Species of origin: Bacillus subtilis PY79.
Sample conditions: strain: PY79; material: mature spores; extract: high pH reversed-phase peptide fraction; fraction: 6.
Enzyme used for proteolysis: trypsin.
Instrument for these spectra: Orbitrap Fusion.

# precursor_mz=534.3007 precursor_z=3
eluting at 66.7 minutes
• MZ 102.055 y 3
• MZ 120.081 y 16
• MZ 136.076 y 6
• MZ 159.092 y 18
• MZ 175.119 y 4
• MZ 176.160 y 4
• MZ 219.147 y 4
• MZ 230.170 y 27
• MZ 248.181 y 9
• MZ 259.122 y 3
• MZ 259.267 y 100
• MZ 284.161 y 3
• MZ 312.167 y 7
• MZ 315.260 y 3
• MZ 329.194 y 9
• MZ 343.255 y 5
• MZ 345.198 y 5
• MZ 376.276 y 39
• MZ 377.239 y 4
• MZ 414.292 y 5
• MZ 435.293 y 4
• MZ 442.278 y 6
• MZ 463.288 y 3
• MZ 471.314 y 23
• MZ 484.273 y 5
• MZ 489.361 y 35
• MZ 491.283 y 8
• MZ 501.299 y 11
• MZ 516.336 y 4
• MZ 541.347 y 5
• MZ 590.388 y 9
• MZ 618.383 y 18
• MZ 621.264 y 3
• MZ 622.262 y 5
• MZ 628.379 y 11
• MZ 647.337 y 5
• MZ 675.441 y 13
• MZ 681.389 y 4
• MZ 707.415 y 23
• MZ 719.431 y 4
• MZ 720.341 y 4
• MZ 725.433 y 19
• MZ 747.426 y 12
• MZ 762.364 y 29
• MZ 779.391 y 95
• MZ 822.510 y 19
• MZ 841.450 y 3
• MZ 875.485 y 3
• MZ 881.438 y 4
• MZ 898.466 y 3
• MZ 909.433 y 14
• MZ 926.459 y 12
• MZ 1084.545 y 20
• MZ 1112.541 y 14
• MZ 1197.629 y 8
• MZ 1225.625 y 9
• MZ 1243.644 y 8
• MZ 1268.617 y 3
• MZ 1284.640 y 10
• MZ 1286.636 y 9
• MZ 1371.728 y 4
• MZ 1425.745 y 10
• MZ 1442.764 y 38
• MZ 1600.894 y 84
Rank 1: [TMT6plex]-DRYDFWLK[TMT6plex]
Match confidence: 0.99
Mods: a TMT 6/10/11-plex tag on the N-terminus and a TMT 6/10/11-plex tag on K8; Molecular formula: C71[13C]8H115N15[15N]2O18; Monoisotopic mass: 1599.8815 Da; Error: -0.8 ppm; Cleavages seen: 6 of 7; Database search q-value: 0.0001; From protein: Valine--tRNA ligase (valS, Q05873); Position in protein: 20-27; Protein's organism: Bacillus subtilis; Residues the ladder does not order: Y3-D4
Peak annotations:
• MZ 102.055 y 3 assignment ?
• MZ 120.081 y 16 assignment Imm-F
• MZ 136.076 y 6 assignment Imm-Y
• MZ 159.092 y 18 assignment Imm-W
• MZ 175.119 y 4 assignment ?
• MZ 176.160 y 4 assignment ?
• MZ 219.147 y 4 assignment ?
• MZ 230.170 y 27 assignment cleaved tag
• MZ 248.181 y 9 assignment ?
• MZ 259.122 y 3 assignment ?
• MZ 259.267 y 100 assignment ?
• MZ 284.161 y 3 assignment ?
• MZ 312.167 y 7 assignment ?
• MZ 315.260 y 3 assignment ?
• MZ 329.194 y 9 assignment ?
• MZ 343.255 y 5 assignment ?
• MZ 345.198 y 5 assignment b1
• MZ 376.276 y 39 assignment y1
• MZ 377.239 y 4 assignment ?
• MZ 414.292 y 5 assignment ?
• MZ 435.293 y 4 assignment ?
• MZ 442.278 y 6 assignment ?
• MZ 463.288 y 3 assignment ?
• MZ 471.314 y 23 assignment ?
• MZ 484.273 y 5 assignment b2-NH3
• MZ 489.361 y 35 assignment y2
• MZ 491.283 y 8 assignment ?
• MZ 501.299 y 11 assignment b2
• MZ 516.336 y 4 assignment ?
• MZ 541.347 y 5 assignment ?
• MZ 590.388 y 9 assignment ?
• MZ 618.383 y 18 assignment ?
• MZ 621.264 y 3 assignment ?
• MZ 622.262 y 5 assignment ?
• MZ 628.379 y 11 assignment ?
• MZ 647.337 y 5 assignment b3-NH3
• MZ 675.441 y 13 assignment y3
• MZ 681.389 y 4 assignment ?
• MZ 707.415 y 23 assignment ?
• MZ 719.431 y 4 assignment ?
• MZ 720.341 y 4 assignment ?
• MZ 725.433 y 19 assignment ?
• MZ 747.426 y 12 assignment ?
• MZ 762.364 y 29 assignment b4-NH3
• MZ 779.391 y 95 assignment b4
• MZ 822.510 y 19 assignment y4
• MZ 841.450 y 3 assignment ?
• MZ 875.485 y 3 assignment ?
• MZ 881.438 y 4 assignment ?
• MZ 898.466 y 3 assignment a5
• MZ 909.433 y 14 assignment b5-NH3
• MZ 926.459 y 12 assignment b5
• MZ 1084.545 y 20 assignment a6
• MZ 1112.541 y 14 assignment b6
• MZ 1197.629 y 8 assignment a7
• MZ 1225.625 y 9 assignment b7
• MZ 1243.644 y 8 assignment ?
• MZ 1268.617 y 3 assignment ?
• MZ 1284.640 y 10 assignment ?
• MZ 1286.636 y 9 assignment ?
• MZ 1371.728 y 4 assignment ?
• MZ 1425.745 y 10 assignment ?
• MZ 1442.764 y 38 assignment ?
• MZ 1600.894 y 84 assignment precursor
Probably co-isolated: [TMT6plex]-LAGFEQPSVLPGR (3+, m/z 533.97): y1 175.119, y3 329.194, b2 414.292, y4 442.278, b3 471.314, y5 541.347, b4 618.383, y6 628.379, y7 725.433, b5 747.426, b6 875.485